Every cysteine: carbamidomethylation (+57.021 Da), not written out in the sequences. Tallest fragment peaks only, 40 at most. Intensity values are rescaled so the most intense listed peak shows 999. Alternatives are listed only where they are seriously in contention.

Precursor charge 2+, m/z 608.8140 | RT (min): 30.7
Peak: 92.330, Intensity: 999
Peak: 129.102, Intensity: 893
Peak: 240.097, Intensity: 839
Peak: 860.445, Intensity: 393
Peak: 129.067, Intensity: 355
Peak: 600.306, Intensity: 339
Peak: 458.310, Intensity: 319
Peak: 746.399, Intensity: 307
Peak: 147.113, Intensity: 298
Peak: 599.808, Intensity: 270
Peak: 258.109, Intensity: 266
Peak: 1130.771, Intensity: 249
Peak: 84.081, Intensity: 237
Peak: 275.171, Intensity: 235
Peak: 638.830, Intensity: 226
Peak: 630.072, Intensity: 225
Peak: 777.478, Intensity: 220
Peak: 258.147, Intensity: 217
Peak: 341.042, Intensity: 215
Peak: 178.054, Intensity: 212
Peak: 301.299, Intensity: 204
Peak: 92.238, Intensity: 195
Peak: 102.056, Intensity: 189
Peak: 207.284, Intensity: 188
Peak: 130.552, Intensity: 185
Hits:
#1 EQVNDLDKQK: firm, 99%
PTMs: none; Chemical formula: C50H85N15O20; Monoisotopic mass: 1215.6095 Da; Mass error: +3.2 ppm; Share of listed intensity explained: 54%; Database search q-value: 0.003; Protein's organism: Mus musculus; Observed mass: 1215.613 Da; Order not shown by the fragments: E1-Q2, D5-K8
Peak annotations: y1 147.113, y2 275.171, y6 746.399, y7 860.445, b2 258.109, y1-H2O 129.102, y2-NH3 258.147, b2-H2O 240.097, a1 102.056, parent-H2O^2 599.808, parent-NH3^2 600.306, Imm-K-NH3 84.081

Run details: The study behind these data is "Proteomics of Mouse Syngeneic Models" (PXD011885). Derived from Mus musculus. Sample details: strain: LLCsr; tumor type: lung cancer; extract: membrane-enriched fraction. The peptides come from proteins digested with trypsin. Acquired on Q Exactive with HCD.